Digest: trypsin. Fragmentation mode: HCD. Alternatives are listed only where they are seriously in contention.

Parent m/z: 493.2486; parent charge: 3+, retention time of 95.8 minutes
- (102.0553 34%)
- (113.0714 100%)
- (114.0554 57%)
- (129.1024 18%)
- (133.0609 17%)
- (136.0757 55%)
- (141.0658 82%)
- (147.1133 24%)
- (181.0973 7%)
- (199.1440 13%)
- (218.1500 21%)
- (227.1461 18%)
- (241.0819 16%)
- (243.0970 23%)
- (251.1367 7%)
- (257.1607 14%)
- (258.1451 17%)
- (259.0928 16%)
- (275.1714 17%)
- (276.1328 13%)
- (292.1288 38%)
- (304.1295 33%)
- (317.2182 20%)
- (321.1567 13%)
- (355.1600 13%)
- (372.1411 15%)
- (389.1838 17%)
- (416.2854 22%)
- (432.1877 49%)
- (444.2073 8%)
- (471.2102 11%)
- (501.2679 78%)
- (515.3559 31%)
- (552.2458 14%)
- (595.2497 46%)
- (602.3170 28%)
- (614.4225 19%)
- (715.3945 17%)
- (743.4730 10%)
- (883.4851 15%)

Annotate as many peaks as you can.
y1 +K 147.1133
y2 +Q 275.1714
y4 +PE 501.2679
y4++ 251.1367
y5 +T 602.3170
y6 +L 715.3945
y8 +PA 883.4851
b1 +[+43.0058]-P 141.0658
b2 +Y 304.1295
b3 +Q 432.1877
b4 +Y 595.2497
y1-H2O 129.1024
y2-H2O 257.1607
y2-NH3 258.1451
a1 113.0714
a2 276.1328
internal YQ 292.1288
internal PEQ 355.1600
internal QYP 389.1838
internal YQYP 552.2458
Imm-E 102.0553
Imm-Y 136.0757

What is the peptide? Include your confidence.
[+43.0058]-PYQYPALTPEQK (firm)

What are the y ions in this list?
y1, y2, y4, y5, y6 and y8.